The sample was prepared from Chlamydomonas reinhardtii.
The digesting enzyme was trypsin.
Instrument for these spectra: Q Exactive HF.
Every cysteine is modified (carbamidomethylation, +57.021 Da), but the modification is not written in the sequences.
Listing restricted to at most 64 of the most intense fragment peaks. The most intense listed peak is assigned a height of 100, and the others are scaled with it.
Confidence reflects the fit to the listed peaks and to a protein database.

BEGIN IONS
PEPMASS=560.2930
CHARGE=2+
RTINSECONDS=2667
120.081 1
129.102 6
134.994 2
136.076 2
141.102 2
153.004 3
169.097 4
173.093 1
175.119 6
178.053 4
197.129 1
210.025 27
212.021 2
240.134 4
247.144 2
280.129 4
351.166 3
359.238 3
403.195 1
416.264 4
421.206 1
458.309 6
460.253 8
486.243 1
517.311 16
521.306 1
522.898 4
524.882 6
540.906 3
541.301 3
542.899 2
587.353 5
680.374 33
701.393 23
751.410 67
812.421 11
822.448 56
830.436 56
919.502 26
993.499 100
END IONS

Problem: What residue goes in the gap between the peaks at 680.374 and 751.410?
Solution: A difference of 71.036 is observed; it matches alanine (A), residue mass 71.037.

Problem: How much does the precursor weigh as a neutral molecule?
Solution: 1118.571 Da, the result of (m/z minus 1.00728) times 2.

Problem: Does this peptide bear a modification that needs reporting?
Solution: Nope.

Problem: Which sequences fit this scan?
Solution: EAPAAYTGLAR (confidence 99%)

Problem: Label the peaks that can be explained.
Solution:
* 751.410 = y7
* 822.448 = y8
* 680.374 = y6
* 919.502 = y9
* 517.311 = y5
* 460.253 = y9^2
* 175.119 = y1
* 169.097 = internal AP
* 280.129 = b3-H2O
* 240.134 = internal APA
* 416.264 = y4
* 351.166 = b4-H2O
* 359.238 = y3
* 136.076 = immonium Y
* 141.102 = internal AP-CO
* 173.093 = a2
* 403.195 = internal PAAY